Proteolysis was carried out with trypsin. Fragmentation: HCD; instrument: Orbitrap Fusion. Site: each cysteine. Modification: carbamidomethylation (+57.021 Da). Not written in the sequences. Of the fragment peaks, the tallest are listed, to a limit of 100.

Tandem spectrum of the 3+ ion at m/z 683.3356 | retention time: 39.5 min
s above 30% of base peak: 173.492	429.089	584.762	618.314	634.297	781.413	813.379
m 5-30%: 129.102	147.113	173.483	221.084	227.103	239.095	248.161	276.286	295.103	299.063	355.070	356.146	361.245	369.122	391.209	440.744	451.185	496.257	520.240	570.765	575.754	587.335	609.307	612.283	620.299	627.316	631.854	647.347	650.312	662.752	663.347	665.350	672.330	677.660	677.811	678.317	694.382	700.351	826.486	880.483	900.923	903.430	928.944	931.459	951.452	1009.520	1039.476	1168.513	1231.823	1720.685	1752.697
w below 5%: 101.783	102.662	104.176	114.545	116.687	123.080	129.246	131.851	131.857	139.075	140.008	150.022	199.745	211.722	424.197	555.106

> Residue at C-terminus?
K = lysine.

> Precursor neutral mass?
A neutral mass of 2046.985 Da follows from (m/z − 1.00728) × 3.

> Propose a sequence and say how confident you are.
GETKSFYPEEVSSM[Oxidation]VLTK [99%]

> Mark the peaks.
147.11 = y1, 248.16 = y2, 361.25 = y3, 694.38 = y6, 781.41 = y7, 391.21 = y7 2+, 880.48 = y8, 440.74 = y8 2+, 1009.52 = y9, 618.31 = y11 2+, 931.46 = y16 2+, 650.31 = b6, 813.38 = b7, 1039.48 = b9, 520.24 = b9 2+, 1168.51 = b10, 584.76 = b10 2+, 634.30 = b11 2+, 677.81 = b12 2+, 900.92 = b16 2+, 951.45 = b17 2+, 129.10 = y1-H2O, 496.26 = y9-H2O 2+, 609.31 = y11-H2O 2+, 575.75 = b10-H2O 2+, 677.66 = parent-NH3 3+, 227.10 = PE internal, 356.15 = PEE internal, 678.32 = b12 2+ M+1

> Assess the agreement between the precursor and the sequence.
Expected m/z 683.3346; deviation +1.5 ppm.

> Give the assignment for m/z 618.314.
The ion y11 2+ accounts for m/z 618.314: the last 11 residues (PEEVSSMVLTK), charge 2+.

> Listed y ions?
y1, y2, y3, y6, y7, y8, y9, y11 and y16.

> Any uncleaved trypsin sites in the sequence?
1 altogether: after K4.